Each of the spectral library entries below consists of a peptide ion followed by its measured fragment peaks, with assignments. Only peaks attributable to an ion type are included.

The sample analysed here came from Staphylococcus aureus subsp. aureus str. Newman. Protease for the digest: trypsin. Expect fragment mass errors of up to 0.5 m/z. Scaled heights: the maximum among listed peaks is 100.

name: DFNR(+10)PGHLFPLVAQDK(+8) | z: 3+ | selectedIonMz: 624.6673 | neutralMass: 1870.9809
Product m/z,Abundance,ion
417.69,26,b7(2+)
469.42,5,y4
474.33,79,b8(2+)
539.13,19,b9-H2O(2+)
547.93,87,b9(2+)
568.46,11,y5
586.43,17,y15(3+)
681.46,6,y6
702.61,11,b12(2+)
778.62,100,y7
779.63,15,y7 M+1
805.67,14,y14(2+)
834.55,18,b7
859.60,9,b15(2+)
925.68,23,y8
926.79,7,y8 M+1
947.60,6,b8
1038.75,6,y9
1039.86,3,y9 M+1
1094.70,15,b9
1095.71,5,b9 M+1
Assignment confidence: confident